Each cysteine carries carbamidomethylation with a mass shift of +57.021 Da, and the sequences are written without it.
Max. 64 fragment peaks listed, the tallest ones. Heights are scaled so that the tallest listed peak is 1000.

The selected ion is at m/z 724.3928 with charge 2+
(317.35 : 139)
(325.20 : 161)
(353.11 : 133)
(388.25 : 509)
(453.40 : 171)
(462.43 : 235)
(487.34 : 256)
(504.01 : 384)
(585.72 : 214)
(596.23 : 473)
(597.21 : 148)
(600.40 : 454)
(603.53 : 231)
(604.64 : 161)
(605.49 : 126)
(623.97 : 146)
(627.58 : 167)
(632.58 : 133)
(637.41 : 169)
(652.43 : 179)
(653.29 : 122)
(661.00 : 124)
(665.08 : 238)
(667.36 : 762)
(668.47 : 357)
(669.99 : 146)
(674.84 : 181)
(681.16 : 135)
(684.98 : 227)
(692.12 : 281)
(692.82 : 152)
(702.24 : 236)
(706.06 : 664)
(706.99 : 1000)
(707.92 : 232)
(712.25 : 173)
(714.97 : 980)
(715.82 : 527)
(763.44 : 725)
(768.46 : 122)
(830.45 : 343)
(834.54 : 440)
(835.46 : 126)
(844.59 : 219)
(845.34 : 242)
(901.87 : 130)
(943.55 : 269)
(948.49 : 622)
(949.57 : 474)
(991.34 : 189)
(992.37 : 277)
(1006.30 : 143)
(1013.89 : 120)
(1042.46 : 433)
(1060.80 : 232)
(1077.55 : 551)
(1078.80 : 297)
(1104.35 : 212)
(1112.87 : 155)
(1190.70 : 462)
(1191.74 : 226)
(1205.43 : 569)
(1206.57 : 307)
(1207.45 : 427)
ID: EQLENAYLVAGIK - confident
PTMs: none; Molecular formula: C65H106N16O21; Mass error: -0.6 ppm; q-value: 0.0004; From protein: Large ribosomal subunit protein uL10c (KP509_20G078900, A0A8T2SID9); Residues: 73-85; Precursor neutral mass: 1446.771 Da; Order not fixed by the main ion series: E1-Q2, G11-K13
Assignments:
ion	m/z
y(3)	317.35
y(4)	388.25
y(5)	487.34
y(6)	600.40
y(7)	763.44
y(8)	834.54
y(9)	948.49
y(10)	1077.55
y(11)	1190.70
b(3)-H2O	353.11
b(5)-H2O	596.23
y(8) isotope	835.46
y(9) isotope	949.57
y(11) isotope	1191.74

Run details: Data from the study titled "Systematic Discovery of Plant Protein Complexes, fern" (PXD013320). This one is from Ceratopteris richardii. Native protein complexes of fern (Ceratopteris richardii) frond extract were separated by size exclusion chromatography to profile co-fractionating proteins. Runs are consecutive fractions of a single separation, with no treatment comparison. Experimental condition: run type: fraction series; material: frond extract; extract: native extract, size exclusion chromatography. Proteins were subjected to digestion with trypsin. Instrument used: Orbitrap Fusion. The fragment scans are low resolution (about ±0.5 m/z).